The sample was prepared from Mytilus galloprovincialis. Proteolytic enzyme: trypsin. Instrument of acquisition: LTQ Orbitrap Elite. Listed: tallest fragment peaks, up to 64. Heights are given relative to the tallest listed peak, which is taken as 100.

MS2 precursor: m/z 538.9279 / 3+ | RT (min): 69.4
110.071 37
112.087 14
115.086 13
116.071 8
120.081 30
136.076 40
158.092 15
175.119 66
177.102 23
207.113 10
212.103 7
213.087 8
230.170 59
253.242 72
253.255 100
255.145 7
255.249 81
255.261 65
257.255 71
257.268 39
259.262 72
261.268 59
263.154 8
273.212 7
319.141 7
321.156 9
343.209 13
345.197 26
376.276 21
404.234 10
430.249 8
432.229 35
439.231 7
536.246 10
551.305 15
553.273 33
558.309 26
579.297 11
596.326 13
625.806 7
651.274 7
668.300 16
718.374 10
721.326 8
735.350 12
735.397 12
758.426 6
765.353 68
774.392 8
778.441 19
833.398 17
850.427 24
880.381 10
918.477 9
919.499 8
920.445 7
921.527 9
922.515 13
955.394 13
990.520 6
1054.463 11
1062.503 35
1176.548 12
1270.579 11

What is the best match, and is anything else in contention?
{"[+229.1629]-DSFRDPDNTYR": "99%"}

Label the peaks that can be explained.
112.09 = immonium R-NH3, 120.08 = immonium F, 136.08 = immonium Y, 158.09 = y1-NH3+, 175.12 = y1+, 230.17 = whole tag, 321.16 = y2-NH3+, 345.20 = b1+, 404.23 = a2+, 432.23 = b2+, 439.23 = y3+, 536.25 = y4-NH3+, 551.31 = a3+, 553.27 = y4+, 579.30 = b3+, 651.27 = y5-NH3+, 668.30 = y5+, 718.37 = b4-NH3+, 735.40 = b4+, 765.35 = y6+, 833.40 = b5-NH3+, 850.43 = b5+, 880.38 = y7+, 1062.50 = b7+, 1176.55 = b8+, 1270.58 = y10+

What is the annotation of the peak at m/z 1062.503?
m/z 1062.503 is assigned as b7+, that is, the first 7 residues (DSFRDPD), charge 1+.

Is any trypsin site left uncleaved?
The sequence shows 1: after R4.

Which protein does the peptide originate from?
AP-1 complex subunit gamma (MGAL_10B047065, A0A8B6BJ79), residues 45 to 55.

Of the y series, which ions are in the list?
y1, y3, y4, y5, y6, y7 and y10.